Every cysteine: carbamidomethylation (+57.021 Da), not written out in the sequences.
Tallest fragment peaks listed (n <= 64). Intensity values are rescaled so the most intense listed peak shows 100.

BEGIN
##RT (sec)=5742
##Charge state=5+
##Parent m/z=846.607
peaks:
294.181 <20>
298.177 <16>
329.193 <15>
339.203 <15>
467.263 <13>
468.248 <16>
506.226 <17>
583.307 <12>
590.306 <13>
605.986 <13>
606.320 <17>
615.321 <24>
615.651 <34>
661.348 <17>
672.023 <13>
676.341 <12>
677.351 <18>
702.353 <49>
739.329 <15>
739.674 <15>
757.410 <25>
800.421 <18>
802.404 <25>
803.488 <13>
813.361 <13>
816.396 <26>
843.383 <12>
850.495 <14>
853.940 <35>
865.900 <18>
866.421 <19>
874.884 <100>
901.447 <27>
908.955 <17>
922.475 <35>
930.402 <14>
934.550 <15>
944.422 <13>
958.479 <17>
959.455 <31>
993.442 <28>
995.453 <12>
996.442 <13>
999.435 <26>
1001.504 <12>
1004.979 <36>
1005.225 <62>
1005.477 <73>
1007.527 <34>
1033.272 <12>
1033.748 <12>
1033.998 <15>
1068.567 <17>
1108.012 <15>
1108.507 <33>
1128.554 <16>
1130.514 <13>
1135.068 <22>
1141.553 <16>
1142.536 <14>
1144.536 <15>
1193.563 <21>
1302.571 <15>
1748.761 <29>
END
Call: VLGGQERPGPGPAHPGGAAHVAPQ(+0.98)LQPPDHGDWTYEEQFK (confidence 65%); VLGGQERPGPGPAHPGGAAHVAPQLQ(+0.98)PPDHGDWTYEEQFK (confidence 15%); VLGGQERPGPGPAHPGGAAHVAPQLQPPDHGDWTYEEQFK picked at isotope +1 (confidence 10%)
From protein: AT-rich interactive domain-containing protein 3A (ARID3A, Q99856)
Interpreted peaks (top candidate):
294.181	y2
843.383	y6
944.422	y7
1130.514	y8
1302.571	y10
1748.761	y14
874.884	y14++
995.453	y16++
1108.507	y18++
739.329	y18+++
1193.563	y20++
959.455	y26+++
677.351	b14++
853.940	b19++
922.475	b20++
615.321	b20+++
1007.527	b22++
672.023	b22+++
930.402	y15-NH3++
339.203	int LQP
468.248	int PQ(+0.98)LQ
615.651	b20+++ iso1

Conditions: Protease for the digest: trypsin. Fragmentation: HCD; instrument: Q Exactive HF.